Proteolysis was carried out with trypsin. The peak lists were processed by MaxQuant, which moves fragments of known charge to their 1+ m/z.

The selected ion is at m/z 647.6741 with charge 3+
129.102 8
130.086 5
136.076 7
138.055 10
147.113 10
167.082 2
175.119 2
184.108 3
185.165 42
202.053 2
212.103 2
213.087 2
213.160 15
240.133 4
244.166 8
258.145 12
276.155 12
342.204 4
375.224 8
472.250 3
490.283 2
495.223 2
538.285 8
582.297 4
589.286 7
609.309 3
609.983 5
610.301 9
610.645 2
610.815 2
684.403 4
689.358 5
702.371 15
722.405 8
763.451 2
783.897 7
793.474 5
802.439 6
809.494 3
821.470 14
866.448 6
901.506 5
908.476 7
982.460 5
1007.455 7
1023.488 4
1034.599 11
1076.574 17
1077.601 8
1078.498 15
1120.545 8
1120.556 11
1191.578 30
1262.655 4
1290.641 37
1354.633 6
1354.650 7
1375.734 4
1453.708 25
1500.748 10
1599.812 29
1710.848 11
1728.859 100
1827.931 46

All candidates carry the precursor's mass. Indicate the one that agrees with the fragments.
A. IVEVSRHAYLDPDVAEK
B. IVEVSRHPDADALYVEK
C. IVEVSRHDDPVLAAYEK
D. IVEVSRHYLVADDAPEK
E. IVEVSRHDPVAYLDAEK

IVEVSRHPDADALYVEK, choice B.

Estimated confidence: 99%
Interpreted peaks: y15 = 1728.86 | y16 = 1827.93 | a2 = 185.17 | b12 = 1290.64 | y14 = 1599.81 | b2 = 213.16 | b13²⁺ = 702.37 | b7 = 821.47 | y2 = 276.16 | y2-H2O = 258.15 | y15-H2O = 1710.85 | y10 = 1120.56 | y13 = 1500.75 | y1 = 147.11 | b11²⁺ = 610.30 | y4 = 538.29 | y3 = 375.22 | y1-H2O = 129.10 | y6 = 722.41 | b14²⁺ = 783.90 | imm Y = 136.08 | y8 = 908.48 | y16³⁺ = 609.98 | y1-NH3 = 130.09 | a7 = 793.47 | b8-NH3 = 901.51 | b6 = 684.40 | b3 = 342.20 | a12 = 1262.66 | y9 = 1023.49 | internal-EVSR = 472.25 | internal-PD = 213.09